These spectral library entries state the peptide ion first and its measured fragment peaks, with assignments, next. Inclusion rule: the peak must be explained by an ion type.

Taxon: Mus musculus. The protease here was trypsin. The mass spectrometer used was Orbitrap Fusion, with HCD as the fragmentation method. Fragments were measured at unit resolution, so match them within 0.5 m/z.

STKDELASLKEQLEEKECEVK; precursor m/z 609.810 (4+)
129.08: 100% <y1-H2O>
147.07: 34% <y1>
161.06: 19% <a2>
189.11: 15% <b2>
246.20: 67% <y2>
561.25: 20% <b5>
588.36: 39% <y15 3+>
605.43: 57% <precursor-H2O 4+>
682.52: 29% <y11 2+>
707.59: 33% <y18 3+>
731.39: 37% <b19 3+>
746.53: 48% <y12 2+>
750.32: 92% <y19 3+>
802.97: 17% <y13 2+>
846.68: 35% <y14 2+>
864.49: 17% <y7>
Confidence in the match: 99%

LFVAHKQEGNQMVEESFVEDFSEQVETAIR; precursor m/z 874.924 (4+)
120.22: 26% <F immonium>
175.14: 40% <y1>
288.17: 22% <y2>
359.24: 25% <y3>
460.34: 45% <y4>
461.25: 18% <y4 isotope>
589.35: 100% <y5>
590.33: 30% <y5 isotope>
688.43: 69% <y6>
689.38: 25% <y6 isotope>
692.62: 22% <b12 2+>
742.01: 43% <b13 2+>
806.68: 24% <b14 2+>
816.52: 56% <y7>
817.49: 35% <y7 isotope>
871.01: 53% <b15 2+>
914.67: 46% <b16 2+>
945.52: 40% <y8>
988.10: 71% <b17 2+>
1028.78: 15% <b18-H2O 2+>
1032.55: 64% <y9>
1033.47: 35% <y9 isotope>
1037.60: 66% <b18 2+>
1102.09: 32% <b19 2+>
1159.79: 93% <b20 2+>
1267.79: 20% <b22-H2O 2+>
1294.62: 19% <y11>
Confidence in the match: 99%